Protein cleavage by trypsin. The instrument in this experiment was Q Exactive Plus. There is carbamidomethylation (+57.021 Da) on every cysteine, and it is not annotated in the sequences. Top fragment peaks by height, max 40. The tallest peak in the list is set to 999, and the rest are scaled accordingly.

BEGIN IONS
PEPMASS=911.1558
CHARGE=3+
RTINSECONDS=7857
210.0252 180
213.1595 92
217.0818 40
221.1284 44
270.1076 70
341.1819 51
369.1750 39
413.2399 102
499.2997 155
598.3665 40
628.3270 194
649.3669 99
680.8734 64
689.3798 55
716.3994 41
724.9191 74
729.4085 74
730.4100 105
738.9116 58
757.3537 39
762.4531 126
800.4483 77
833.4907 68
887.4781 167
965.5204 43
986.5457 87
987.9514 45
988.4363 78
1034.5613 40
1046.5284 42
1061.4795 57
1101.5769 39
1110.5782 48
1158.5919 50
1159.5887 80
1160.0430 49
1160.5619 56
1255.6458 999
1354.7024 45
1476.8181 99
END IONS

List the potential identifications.
VLEAVHIASNKNTVPGDVSAMVPGGIR
Conf.: 0.99
Competing matches: -

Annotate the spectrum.
| m/z | ion |
|---|---|
| 213.1595 | b(2) |
| 270.1076 | int PGD |
| 369.1750 | int VPGD |
| 413.2399 | b(4) |
| 499.2997 | y(5) |
| 598.3665 | y(6) |
| 628.3270 | y(13)^2 |
| 649.3669 | b(6) |
| 689.3798 | b(13)^2 |
| 729.4085 | y(7) |
| 738.9116 | b(14)^2 |
| 762.4531 | b(7) |
| 800.4483 | y(8) |
| 833.4907 | b(8) |
| 887.4781 | y(9) |
| 986.5457 | y(10) |
| 1034.5613 | b(10) |
| 1101.5769 | y(11) |
| 1110.5782 | y(22)^2 |
| 1158.5919 | y(12) |
| 1255.6458 | y(13) |
| 1354.7024 | y(14) |
| 1476.8181 | b(14) |

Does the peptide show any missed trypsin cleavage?
Count: 1. Location: after K11.